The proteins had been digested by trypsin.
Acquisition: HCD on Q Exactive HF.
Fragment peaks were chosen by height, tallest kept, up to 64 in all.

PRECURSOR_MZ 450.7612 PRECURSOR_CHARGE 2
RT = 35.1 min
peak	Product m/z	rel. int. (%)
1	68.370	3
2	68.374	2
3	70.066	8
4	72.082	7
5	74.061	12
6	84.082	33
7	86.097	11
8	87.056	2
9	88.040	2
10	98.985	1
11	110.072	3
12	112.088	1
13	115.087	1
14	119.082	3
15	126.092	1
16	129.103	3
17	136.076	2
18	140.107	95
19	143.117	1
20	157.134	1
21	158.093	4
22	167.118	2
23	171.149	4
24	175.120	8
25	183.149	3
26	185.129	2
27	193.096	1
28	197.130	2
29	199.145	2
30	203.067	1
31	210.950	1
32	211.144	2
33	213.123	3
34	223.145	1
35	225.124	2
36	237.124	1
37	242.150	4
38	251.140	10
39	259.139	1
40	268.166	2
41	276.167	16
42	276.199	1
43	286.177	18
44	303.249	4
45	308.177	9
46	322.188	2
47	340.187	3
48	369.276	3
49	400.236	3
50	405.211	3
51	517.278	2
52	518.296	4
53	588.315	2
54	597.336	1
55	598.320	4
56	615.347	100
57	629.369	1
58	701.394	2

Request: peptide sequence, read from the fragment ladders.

Precursor neutral mass is 899.508 Da (m/z 450.7612, charge state 2+).

Reading the y ions from the C-terminus, with water plus a proton (19.018) as the start:
y1 175.120: +156.102 = R
y2 276.167: +101.047 = T
y3 405.211: +129.044 = E
y4 518.296: +113.085 = L/I
y5 615.347: +97.051 = P
From the end of the y ladder to the whole peptide (MH+): 285.17 = a gap that this step does not resolve

Partial sequence: (285.17 Da)PLETR. L stands for leucine or isoleucine, which have the same mass.

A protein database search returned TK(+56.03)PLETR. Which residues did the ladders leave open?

TK(+56.03) accounts for the 285.17 gap (calc. 285.169).
Peptide mass: 899.508 Da (calculated).

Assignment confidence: 0.90
Fragment matches: 70.066 -> Imm-P, 74.061 -> a1, 86.097 -> Imm-L/I, 112.088 -> Imm-R-NH3, 158.093 -> y1-NH3, 175.120 -> y1, 183.149 -> int(PL-CO), 211.144 -> int(PL), 251.140 -> y4-NH3^2, 259.139 -> y2-NH3, 268.166 -> b2-H2O, 276.167 -> y2, 286.177 -> b2, 308.177 -> y5^2, 340.187 -> int(PLE), 400.236 -> y6^2, 405.211 -> y3, 518.296 -> y4, 597.336 -> y5-H2O, 598.320 -> y5-NH3, 615.347 -> y5